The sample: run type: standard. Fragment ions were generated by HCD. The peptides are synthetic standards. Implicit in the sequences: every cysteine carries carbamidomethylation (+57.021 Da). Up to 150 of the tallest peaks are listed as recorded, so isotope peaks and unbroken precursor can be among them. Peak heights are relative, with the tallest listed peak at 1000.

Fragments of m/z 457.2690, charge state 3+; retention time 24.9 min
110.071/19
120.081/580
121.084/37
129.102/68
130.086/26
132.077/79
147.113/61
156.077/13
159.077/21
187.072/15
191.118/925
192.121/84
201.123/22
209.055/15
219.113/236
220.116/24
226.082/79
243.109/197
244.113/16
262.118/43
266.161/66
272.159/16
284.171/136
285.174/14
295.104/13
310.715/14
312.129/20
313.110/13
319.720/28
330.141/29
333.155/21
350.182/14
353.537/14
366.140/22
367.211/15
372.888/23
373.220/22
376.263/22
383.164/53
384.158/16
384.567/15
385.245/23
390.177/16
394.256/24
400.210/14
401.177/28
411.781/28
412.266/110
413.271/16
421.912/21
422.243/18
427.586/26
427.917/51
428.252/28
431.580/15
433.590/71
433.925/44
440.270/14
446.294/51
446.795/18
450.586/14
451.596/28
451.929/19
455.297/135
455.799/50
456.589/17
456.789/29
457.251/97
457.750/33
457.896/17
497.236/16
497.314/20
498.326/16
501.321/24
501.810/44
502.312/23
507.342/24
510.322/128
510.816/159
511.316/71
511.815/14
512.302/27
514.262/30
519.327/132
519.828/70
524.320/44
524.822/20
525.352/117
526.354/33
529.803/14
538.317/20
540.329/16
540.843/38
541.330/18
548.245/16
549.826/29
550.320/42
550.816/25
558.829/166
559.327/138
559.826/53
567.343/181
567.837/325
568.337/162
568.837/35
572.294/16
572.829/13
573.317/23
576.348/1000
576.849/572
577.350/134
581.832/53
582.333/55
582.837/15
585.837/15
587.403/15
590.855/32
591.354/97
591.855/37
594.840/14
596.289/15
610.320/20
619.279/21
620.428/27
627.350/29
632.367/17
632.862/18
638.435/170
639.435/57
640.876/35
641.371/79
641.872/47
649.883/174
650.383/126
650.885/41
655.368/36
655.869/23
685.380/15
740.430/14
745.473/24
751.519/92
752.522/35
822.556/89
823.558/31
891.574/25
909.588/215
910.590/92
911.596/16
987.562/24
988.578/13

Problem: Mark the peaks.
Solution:
y1: 147.11
y2: 284.17
y3: 412.27
y4: 525.35
y5: 638.44
y5++: 319.72
y6: 751.52
y6++: 376.26
y7: 822.56
y7++: 411.78
y8: 909.59
y8++: 455.30
y9++: 519.33
y10++: 576.35
y10+++: 384.57
y11++: 649.88
y11+++: 433.59
b2: 219.11
b3: 333.16
b5: 548.25
b6: 619.28
y1-H2O: 129.10
y1-NH3: 130.09
y2-H2O: 266.16
y3-H2O: 394.26
y4-H2O: 507.34
y8-H2O: 891.57
y8-H2O++: 446.29
y9-H2O++: 510.32
y9-NH3++: 510.82
y10-H2O++: 567.34
y10-NH3++: 567.84
y11-H2O++: 640.88
y11-NH3++: 641.37
a2: 191.12
p-NH3+++: 451.60
internal-SA: 159.08
internal-NQ: 243.11
internal-FN: 262.12
internal-SAI: 272.16
internal-NQS-H2O: 312.13
internal-NQS: 330.14
internal-SAIL: 385.25
internal-FNQ: 390.18
internal-NQSA: 401.18
imm H: 110.07
imm F: 120.08
imm F isotope: 121.08
a2 isotope: 192.12
b2 isotope: 220.12
internal-NQ isotope: 244.11
y2 isotope: 285.17
y3 isotope: 413.27
y11+++ isotope: 433.93
y8-H2O++ isotope: 446.80
p-NH3+++ isotope: 451.93
y8++ isotope: 455.80
y9-NH3++ isotope: 511.32
y9-NH3++ 2nd isotope: 511.82
y9++ isotope: 519.83
y4 isotope: 526.35
y10-NH3++ isotope: 568.34
y10-NH3++ 2nd isotope: 568.84
y10++ isotope: 576.85
y10++ 2nd isotope: 577.35
y5 isotope: 639.44
y11-NH3++ isotope: 641.87
y11++ isotope: 650.38
y11++ 2nd isotope: 650.89
y6 isotope: 752.52
y7 isotope: 823.56
y8 isotope: 910.59
y8 2nd isotope: 911.60

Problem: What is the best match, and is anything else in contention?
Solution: AFNQSAILIKHK [secure, 99%]